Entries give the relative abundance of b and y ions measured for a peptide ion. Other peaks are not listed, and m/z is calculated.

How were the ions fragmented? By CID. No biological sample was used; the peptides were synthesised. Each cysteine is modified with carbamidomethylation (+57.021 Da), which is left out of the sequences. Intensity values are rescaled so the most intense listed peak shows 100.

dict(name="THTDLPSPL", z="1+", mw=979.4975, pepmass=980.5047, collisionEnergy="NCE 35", mz=[316.187,340.162,413.239,455.188,526.324,568.273,641.350,665.325,742.398,752.357,849.410,879.457], abundance=[0.9,3.8,15.4,16.9,8.5,100.0,1.5,5.0,9.0,35.4,4.5,3.6], annotation=["y3","b3","y4","b4","y5","b5","y6","b6","y7","b7","b8","y8"])

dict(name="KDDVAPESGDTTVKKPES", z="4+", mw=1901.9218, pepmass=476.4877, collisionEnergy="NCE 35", mz=[180.082,229.616,229.806,235.092,244.129,265.134,297.171,313.661,332.145,335.513,344.205,354.521,359.156,378.182,421.698,426.546,445.253,450.209,458.896,502.767,507.722,515.598,529.262,531.277,574.793,588.335,592.283,608.770,626.314,639.315,658.304,687.841,722.352,723.360,755.357,786.399,788.451,830.407,842.389,889.499,1004.526,1014.437], abundance=[0.1,0.1,0.1,0.1,0.9,3.1,0.1,1.2,0.1,0.1,0.1,0.2,0.5,2.2,1.5,0.3,1.0,0.9,100.0,0.9,0.4,0.3,28.7,6.9,10.1,0.4,1.9,0.7,0.2,5.1,0.1,15.3,0.1,0.2,0.9,0.1,0.1,0.1,0.1,0.1,0.1,0.1], annotation=["b3^2","b4^2","y6^3","y2","b2","b5^2","y8^3","b6^2","y3","y9^3","y6^2","y10^3","b3","b7^2","b8^2","y12^3","y8^2","b9^2","y13^3","y9^2","b10^2","y15^3","b5","y10^2","y11^2","y5","y17^3","b12^2","b6","y12^2","b13^2","y13^2","b14^2","y14^2","b7","b15^2","y7","y16^2","b8","y8","y9","b10"])

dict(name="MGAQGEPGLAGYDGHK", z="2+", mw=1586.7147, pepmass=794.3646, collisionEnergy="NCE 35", mz=[260.106,284.172,341.193,388.165,445.186,456.220,459.227,507.754,572.275,574.229,619.283,664.815,671.282,676.305,700.334,721.312,728.303,728.844,747.342,841.387,860.426,912.424,917.448,969.446,1014.500,1132.509,1143.543,1200.564,1247.536,1304.558,1328.623,1399.660,1441.616,1456.682], abundance=[2.1,0.2,4.0,4.0,1.6,3.1,0.4,1.5,0.7,12.1,2.6,3.8,0.6,8.7,4.3,2.8,4.0,4.0,12.5,5.7,3.6,4.8,2.1,1.1,100.0,3.5,15.6,15.9,4.7,0.8,0.8,0.1,2.3,0.4], annotation=["b3","y2","y3","b4","b5","y4","y9^2","y10^2","y11^2","b6","y5","y13^2","b7","y6","y14^2","b15^2","b8","y15^2","y7","b9","y8","b10","y9","b11","y10","b12","y11","y12","b13","b14","y13","y14","b15","y15"])

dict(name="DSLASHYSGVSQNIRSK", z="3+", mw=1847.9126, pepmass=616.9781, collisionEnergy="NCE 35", mz=[203.066,234.145,309.190,316.150,373.219,387.187,390.246,416.735,431.190,466.270,474.219,494.780,503.330,509.235,538.296,611.278,617.373,619.828,673.802,688.357,730.344,731.873,745.432,767.392,774.342,808.395,823.934,832.464,851.911,867.450,918.395,931.532,988.553,1017.464,1075.585,1104.496,1238.649,1346.597], abundance=[2.7,0.5,0.6,7.2,2.4,5.0,7.0,11.7,0.6,2.0,1.2,9.2,5.9,1.3,5.7,31.4,0.1,0.3,1.1,37.3,2.3,51.5,5.4,100.0,1.8,3.0,29.2,10.6,3.3,0.3,6.3,0.6,1.5,8.7,3.3,1.5,1.2,0.2], annotation=["b2","y2","y5^2","b3","y6^2","b4","y3","y7^2","b8^2","y8^2","b5","y9^2","y4","b10^2","y10^2","b6","y5","y11^2","b13^2","y12^2","b14^2","y13^2","y6","y14^2","b7","b15^2","y15^2","y7","b16^2","y16^2","b9","y8","y9","b10","y10","b11","y11","b13"])

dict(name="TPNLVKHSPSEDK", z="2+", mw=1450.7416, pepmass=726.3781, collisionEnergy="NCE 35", mz=[262.140,313.151,327.203,391.182,395.732,400.183,426.235,439.248,464.230,478.214,487.775,513.764,525.303,531.291,570.306,575.267,595.812,627.328,653.325,653.398,662.299,675.854,790.457,799.358,877.489,927.453,974.542,1026.521,1061.574,1139.605,1190.616,1253.648,1305.643,1350.701], abundance=[7.0,5.5,4.0,2.9,1.1,0.6,12.0,1.0,3.3,1.6,0.9,1.8,21.7,0.8,7.9,31.6,6.7,39.3,100.0,100.0,61.7,8.9,0.8,44.2,16.4,34.6,1.2,24.1,2.0,9.8,10.6,3.2,14.8,0.1], annotation=["y2","b3","b6^2","y3","b7^2","y7^2","b4","b8^2","y8^2","y4","b9^2","y9^2","b5","b10^2","y10^2","y5","b11^2","y11^2","b12^2","b6","y6","y12^2","b7","y7","b8","y8","b9","y9","b10","y10","b11","y11","b12","y12"])